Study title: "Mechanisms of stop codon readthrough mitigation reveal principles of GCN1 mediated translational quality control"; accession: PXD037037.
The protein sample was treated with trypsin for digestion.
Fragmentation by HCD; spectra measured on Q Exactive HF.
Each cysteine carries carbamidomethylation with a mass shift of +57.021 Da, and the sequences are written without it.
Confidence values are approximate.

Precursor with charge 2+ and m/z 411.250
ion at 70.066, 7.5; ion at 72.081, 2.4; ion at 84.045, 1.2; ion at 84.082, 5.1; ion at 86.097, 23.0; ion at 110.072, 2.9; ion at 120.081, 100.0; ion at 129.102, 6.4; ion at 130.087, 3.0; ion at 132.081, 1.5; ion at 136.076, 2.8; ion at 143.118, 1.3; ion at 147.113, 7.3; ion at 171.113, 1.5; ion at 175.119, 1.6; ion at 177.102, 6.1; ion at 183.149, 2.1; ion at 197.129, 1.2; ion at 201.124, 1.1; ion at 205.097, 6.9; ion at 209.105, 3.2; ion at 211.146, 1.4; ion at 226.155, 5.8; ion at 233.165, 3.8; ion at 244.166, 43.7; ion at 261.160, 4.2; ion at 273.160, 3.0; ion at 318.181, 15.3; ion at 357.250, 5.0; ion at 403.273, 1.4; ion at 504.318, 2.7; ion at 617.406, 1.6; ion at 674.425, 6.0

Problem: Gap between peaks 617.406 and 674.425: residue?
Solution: The observed gap, 57.019, agrees with the residue mass of glycine (G), 57.021.

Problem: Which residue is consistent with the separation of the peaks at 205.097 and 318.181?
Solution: It works out to 113.084, which fits leucine or isoleucine (L/I) (residue mass 113.084).

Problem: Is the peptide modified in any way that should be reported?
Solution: None to report.

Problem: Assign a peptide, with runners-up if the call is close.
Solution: {"FGLFLPK": 0.99}

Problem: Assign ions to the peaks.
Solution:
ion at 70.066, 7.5 imm. P; ion at 72.081, 2.4 ?; ion at 84.045, 1.2 ?; ion at 84.082, 5.1 imm. K-NH3; ion at 86.097, 23.0 imm. L/I; ion at 110.072, 2.9 ?; ion at 120.081, 100.0 imm. F; ion at 129.102, 6.4 y1-H2O; ion at 130.087, 3.0 y1-NH3; ion at 132.081, 1.5 ?; ion at 136.076, 2.8 ?; ion at 143.118, 1.3 int GL-CO; ion at 147.113, 7.3 y1; ion at 171.113, 1.5 int GL; ion at 175.119, 1.6 ?; ion at 177.102, 6.1 a2; ion at 183.149, 2.1 int LP-CO; ion at 197.129, 1.2 ?; ion at 201.124, 1.1 ?; ion at 205.097, 6.9 b2; ion at 209.105, 3.2 ?; ion at 211.146, 1.4 int LP; ion at 226.155, 5.8 y2-H2O; ion at 233.165, 3.8 int LF-CO; ion at 244.166, 43.7 y2; ion at 261.160, 4.2 int LF; ion at 273.160, 3.0 ?; ion at 318.181, 15.3 b3; ion at 357.250, 5.0 y3; ion at 403.273, 1.4 ?; ion at 504.318, 2.7 y4; ion at 617.406, 1.6 y5; ion at 674.425, 6.0 y6

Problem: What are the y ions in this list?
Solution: y1, y2, y3, y4, y5 and y6.

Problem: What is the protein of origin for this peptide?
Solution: Probable calcium-binding mitochondrial carrier K02F3.2 (K02F3.2, Q21153, Caenorhabditis elegans), residues 705 to 711.

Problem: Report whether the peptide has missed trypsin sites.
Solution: No missed cleavages.

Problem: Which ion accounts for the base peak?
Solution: That peak, m/z 120.081, is imm. F: the immonium ion of phenylalanine.